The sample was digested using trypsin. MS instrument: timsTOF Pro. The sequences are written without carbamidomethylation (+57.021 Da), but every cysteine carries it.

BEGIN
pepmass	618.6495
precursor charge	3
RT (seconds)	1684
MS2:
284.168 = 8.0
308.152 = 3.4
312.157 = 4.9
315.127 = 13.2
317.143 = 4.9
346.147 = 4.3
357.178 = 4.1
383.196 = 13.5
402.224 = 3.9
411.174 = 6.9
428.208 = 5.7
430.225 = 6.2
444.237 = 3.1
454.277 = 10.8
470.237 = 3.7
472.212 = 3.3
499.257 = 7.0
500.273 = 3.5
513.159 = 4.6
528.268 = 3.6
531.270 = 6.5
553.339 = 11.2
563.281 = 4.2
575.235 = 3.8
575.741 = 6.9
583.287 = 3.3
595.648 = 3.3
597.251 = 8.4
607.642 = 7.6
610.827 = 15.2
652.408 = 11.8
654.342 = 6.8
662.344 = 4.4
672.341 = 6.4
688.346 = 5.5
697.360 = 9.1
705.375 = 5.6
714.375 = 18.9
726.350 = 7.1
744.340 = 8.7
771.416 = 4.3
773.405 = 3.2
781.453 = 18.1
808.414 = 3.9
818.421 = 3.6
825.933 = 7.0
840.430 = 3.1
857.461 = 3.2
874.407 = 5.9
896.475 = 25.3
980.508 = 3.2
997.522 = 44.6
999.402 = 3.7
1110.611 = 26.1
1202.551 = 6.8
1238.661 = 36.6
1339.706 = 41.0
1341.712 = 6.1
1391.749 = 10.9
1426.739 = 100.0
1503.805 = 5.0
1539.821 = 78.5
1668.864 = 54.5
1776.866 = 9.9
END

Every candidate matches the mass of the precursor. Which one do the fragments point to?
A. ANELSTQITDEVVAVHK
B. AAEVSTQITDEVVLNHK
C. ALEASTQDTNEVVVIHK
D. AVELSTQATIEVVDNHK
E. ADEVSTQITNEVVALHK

Chosen: A (ANELSTQITDEVVAVHK). b and y ion matches: 17 for A, 1 for B, 1 for C, 4 for D and 1 for E.

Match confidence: 99%
Interpreted peaks:
ion	m/z
y2	284.168
b3	315.127
internal STQ	317.143
b4	428.208
internal LSTQ	430.225
y4	454.277
y5	553.339
y11-18^2	610.827
y6	652.408
b7	744.340
y7	781.453
y15-18^2	825.933
y8	896.475
y9	997.522
y10	1110.611
b11	1202.551
y11	1238.661
y12	1339.706
y13	1426.739
y14	1539.821
y15	1668.864